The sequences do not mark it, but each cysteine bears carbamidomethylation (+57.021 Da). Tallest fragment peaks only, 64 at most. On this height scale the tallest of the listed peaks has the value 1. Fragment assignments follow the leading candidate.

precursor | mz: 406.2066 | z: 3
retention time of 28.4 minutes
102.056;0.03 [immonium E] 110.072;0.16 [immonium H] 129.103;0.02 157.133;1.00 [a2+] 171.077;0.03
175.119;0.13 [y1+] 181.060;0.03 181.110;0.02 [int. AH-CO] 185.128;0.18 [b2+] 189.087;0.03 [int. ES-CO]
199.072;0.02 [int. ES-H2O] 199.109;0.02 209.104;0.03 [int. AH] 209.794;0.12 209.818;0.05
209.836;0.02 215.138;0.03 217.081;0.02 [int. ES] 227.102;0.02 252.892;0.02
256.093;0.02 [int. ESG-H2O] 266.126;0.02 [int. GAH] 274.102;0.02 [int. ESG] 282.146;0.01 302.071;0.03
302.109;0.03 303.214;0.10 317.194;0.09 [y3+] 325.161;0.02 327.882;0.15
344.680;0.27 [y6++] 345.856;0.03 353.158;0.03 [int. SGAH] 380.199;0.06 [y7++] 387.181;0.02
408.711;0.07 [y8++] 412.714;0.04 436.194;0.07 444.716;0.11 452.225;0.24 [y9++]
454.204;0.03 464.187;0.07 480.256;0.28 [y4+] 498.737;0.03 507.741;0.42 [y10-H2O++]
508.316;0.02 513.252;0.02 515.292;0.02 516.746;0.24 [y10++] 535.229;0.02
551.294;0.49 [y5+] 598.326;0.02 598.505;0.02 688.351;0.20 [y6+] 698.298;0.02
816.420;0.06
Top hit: AIESGAHAYAAR
Chance of being right: 99%
Mods: none; Chemical formula: C52H81N17O17; Monoisotopic mass: 1215.5996 Da; Precursor mass error: -1.4 ppm; Bond coverage: 9 of 11; Protein's organism: Liquorilactobacillus hordei; Residues the ladder does not order: A1-I2

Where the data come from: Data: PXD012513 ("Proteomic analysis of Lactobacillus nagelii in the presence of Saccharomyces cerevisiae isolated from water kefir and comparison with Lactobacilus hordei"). Cultures TCA-precipitated, acetone washed, urea lysis with glass-bead disruption, DTT reduction, chloroacetamide alkylation, trypsin digestion, C18 desalting; nanoLC C18 120 min gradient on Q Exactive HF, data-dependent HCD, label-free. Recorded for this sample: organism: Liquorilactobacillus hordei; strain: TMW 1.1822; material: whole culture cells; treatment: none (single culture); time: 10 hour; medium: water kefir medium. The digest was prepared with trypsin. Instrument = Q Exactive HF; fragmentation = HCD.